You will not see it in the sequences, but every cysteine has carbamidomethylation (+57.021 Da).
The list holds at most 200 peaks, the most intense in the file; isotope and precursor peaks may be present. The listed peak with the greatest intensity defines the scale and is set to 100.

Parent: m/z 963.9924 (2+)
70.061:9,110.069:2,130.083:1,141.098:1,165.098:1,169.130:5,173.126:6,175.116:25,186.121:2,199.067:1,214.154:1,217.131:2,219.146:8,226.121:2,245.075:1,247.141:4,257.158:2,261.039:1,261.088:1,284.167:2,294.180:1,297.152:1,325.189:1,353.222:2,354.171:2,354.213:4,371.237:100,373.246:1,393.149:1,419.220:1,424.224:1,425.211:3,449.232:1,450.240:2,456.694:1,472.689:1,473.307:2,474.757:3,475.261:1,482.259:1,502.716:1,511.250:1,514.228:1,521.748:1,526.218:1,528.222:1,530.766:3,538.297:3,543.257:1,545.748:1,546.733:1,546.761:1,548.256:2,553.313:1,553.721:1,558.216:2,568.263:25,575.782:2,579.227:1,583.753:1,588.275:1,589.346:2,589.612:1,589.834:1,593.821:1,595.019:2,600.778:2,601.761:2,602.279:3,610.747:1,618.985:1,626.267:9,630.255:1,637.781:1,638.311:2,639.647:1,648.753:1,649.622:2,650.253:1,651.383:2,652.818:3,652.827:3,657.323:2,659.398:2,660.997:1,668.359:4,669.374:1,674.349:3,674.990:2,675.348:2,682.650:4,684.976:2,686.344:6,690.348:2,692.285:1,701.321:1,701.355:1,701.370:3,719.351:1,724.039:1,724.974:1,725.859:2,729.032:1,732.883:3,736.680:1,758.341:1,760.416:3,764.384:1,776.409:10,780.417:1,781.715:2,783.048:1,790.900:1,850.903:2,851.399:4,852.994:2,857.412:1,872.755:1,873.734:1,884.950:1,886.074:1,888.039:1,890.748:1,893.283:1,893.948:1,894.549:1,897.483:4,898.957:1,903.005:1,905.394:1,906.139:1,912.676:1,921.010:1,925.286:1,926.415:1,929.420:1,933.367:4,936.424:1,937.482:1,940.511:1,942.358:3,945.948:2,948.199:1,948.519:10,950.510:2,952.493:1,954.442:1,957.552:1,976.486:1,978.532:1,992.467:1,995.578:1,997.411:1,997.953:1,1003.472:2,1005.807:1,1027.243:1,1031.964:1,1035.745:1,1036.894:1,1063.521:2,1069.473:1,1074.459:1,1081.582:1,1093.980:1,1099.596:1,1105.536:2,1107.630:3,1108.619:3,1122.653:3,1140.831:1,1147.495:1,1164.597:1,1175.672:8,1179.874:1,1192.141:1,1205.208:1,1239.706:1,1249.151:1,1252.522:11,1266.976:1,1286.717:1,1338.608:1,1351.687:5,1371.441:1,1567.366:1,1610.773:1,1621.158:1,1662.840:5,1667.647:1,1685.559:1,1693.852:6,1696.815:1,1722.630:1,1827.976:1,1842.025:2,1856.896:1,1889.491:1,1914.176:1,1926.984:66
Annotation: 419.220: y4, 760.416: y7 +LVE, 897.483: y8 +H, 1107.630: y10 +PI, 1351.687: y12 +DE, 732.883: y13^2 +L, 776.409: y14^2 +S, 247.141: b2 +VF, 1693.852: b15, 1662.840: y15-H2O, 219.146: a2, 1926.984: precursor, 110.069: imm. H
Candidate: VFESLDEPIHLVEQGSK
Est. probability: 0.90
Modified residues: none
Error: -1.7 ppm
Cleavages seen: 9 of 16

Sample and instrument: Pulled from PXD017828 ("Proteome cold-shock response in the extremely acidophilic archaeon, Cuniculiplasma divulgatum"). The origin of the sample is Cuniculiplasma divulgatum. Sample details: strain: S5 (JCM 30642T); material: cells; medium: modified DSMZ medium 88. The peptides result from digestion with trypsin.